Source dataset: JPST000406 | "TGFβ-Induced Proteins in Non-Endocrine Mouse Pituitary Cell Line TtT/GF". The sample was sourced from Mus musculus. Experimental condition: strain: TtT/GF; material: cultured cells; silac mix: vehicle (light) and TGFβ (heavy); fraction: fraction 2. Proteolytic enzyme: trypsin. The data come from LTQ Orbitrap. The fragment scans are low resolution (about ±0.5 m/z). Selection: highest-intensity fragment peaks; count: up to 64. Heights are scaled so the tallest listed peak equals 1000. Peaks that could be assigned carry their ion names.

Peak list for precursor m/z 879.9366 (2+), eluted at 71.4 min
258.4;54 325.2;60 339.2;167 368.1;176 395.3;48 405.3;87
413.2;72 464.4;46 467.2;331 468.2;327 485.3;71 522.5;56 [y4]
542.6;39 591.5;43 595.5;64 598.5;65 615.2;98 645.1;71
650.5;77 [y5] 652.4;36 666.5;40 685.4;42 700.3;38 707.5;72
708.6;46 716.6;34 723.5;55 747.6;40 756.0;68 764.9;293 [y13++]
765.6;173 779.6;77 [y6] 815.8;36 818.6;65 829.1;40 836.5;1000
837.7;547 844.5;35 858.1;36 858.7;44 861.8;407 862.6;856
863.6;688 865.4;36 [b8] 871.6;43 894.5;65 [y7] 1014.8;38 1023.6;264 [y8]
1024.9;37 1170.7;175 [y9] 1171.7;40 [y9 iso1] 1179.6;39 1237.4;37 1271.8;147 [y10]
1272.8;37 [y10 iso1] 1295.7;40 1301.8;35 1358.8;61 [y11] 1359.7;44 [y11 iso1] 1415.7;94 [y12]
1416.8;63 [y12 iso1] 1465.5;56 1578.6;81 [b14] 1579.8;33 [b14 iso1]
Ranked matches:
1. MVLGSTFEDEQEVIR[Label:13C(6)] [near certain, 99%]
PTMs: a heavy SILAC label on R15 | Chemical formula: C69[13C]6H121N19O27S | Calculated monoisotopic mass: 1757.8601 Da | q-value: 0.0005 | Neutral mass: 1757.859 Da